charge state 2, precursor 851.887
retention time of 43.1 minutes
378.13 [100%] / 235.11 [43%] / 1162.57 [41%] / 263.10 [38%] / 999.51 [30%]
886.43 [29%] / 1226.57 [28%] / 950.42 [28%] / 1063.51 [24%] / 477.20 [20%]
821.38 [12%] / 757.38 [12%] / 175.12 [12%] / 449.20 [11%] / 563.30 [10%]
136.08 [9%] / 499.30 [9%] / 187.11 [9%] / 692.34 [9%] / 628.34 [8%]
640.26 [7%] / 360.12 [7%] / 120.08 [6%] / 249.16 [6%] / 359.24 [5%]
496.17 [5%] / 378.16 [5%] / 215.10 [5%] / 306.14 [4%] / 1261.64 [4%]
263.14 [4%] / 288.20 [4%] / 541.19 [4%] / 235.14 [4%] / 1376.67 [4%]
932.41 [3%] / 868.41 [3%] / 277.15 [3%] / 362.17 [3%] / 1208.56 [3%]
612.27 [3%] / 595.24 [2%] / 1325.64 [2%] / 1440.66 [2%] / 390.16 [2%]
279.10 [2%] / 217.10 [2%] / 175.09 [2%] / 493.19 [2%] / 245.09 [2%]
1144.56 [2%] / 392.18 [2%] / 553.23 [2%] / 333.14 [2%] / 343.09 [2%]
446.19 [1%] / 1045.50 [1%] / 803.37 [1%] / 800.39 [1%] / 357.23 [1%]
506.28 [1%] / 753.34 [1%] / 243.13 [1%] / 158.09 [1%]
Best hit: unassigned

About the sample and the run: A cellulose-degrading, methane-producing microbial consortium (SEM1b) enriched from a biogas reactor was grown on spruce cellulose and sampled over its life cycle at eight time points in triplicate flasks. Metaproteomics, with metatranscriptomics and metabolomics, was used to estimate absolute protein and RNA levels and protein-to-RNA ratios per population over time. Conditions of this sample: organism: SEM1b microbial consortium (Ruminiclostridium thermocellum, Coprothermobacter proteolyticus, Methanothermobacter thermautotrophicus and others); material: cells from culture; medium: spruce cellulose medium; time: 13 h. Proteolysis was carried out with trypsin. The mass spectrometer used was Q Exactive, with HCD as the fragmentation method.